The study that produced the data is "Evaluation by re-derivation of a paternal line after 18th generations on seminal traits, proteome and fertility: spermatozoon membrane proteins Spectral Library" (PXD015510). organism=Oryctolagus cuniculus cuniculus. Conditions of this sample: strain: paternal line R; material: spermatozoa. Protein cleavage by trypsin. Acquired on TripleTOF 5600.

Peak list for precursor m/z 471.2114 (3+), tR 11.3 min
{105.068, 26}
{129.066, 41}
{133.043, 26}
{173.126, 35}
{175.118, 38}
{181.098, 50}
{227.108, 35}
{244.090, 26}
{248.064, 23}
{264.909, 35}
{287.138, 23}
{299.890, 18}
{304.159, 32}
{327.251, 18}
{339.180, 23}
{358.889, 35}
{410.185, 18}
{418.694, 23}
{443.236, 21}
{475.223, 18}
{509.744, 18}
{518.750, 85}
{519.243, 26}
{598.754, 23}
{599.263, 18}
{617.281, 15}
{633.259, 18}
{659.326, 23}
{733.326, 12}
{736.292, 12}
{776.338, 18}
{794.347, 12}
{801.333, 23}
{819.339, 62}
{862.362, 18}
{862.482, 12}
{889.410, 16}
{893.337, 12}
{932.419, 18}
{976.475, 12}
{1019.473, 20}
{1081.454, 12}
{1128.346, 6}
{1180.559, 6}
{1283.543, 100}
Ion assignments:
175.118  y1
304.159  y2
418.694  y6 2+
475.223  y7 2+
518.750  y8 2+
598.754  y9 2+
1283.543  y10
129.066  b2
287.138  y2-NH3
443.236  y3-NH3
819.339  y6-NH3
932.419  y7-NH3
1019.473  y8-NH3
509.744  y8-H2O 2+
133.043  C(cam) immonium
Proposed peptide: GASC(cam)SLC(cam)SERER
ID confidence: 90%
Modified residues: carbamidomethylation on C4 and carbamidomethylation on C7; Elemental formula: C52H90N20O22S2; Matched intensity: 47%; Backbone bonds with an ion: 7 of 11; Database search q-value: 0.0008; Source protein: SCP domain-containing protein (LOC100355031, A0A5F9CX95); Measured neutral mass: 1410.612 Da; Residues the ladder does not order: G1-A2, C7-R10